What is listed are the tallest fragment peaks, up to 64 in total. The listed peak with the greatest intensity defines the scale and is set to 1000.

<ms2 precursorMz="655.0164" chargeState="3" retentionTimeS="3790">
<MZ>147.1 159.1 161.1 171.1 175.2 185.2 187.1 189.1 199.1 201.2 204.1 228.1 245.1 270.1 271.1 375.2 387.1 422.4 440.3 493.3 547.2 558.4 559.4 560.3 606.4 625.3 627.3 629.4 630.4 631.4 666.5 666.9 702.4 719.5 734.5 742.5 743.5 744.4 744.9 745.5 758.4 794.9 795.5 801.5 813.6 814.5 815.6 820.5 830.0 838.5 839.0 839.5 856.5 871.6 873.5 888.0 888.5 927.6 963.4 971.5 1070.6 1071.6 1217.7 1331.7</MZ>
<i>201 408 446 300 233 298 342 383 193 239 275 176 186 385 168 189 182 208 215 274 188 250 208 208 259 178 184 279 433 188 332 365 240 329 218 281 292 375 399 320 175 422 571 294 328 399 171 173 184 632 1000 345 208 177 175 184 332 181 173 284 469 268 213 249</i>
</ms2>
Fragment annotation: [(147.1, "y_1+"), (161.1, "a_2+"), (171.1, "b_2-H2O+"), (189.1, "b_2+"), (204.1, "y_2+"), (270.1, "b_3-H2O+"), (375.2, "b_4+"), (422.4, "y_4+"), (493.3, "y_5+"), (606.4, "y_6+"), (666.5, "y_12++"), (702.4, "y_7-NH3+"), (719.5, "y_7+"), (744.4, "y_14++"), (794.9, "y_15++"), (838.5, "y_16++ or y_8-H2O+"), (856.5, "y_8+"), (871.6, "b_17-H2O++"), (888.0, "y_17++"), (971.5, "y_9+"), (1070.6, "y_10+"), (1071.6, "y_10+ iso1"), (1217.7, "y_11+"), (1331.7, "y_12+")]
Ranked matches:
1. TSVSTGVNFVDHLIAAFGK (firm)
Theoretical neutral mass: 1962.0211 Da | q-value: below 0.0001 | Source protein: Imidazoleglycerol-phosphate dehydratase (hisB, A9A5X3)

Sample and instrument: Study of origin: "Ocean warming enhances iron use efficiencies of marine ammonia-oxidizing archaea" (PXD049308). The analysed material came from Nitrosopumilus maritimus SCM1. Mid-exponential cells; proteins extracted by modified bead-beating method, trypsin digested; LC-MS/MS on Dionex nanoLC coupled to Thermo Orbitrap Fusion. Sample conditions: strain: SCM1; material: whole cells; medium: trace metal clean medium with 1 mM ammonia. Proteolytic enzyme: trypsin. The mass spectrometer was Orbitrap Fusion. MS2 resolution: low (0.5 m/z tolerance).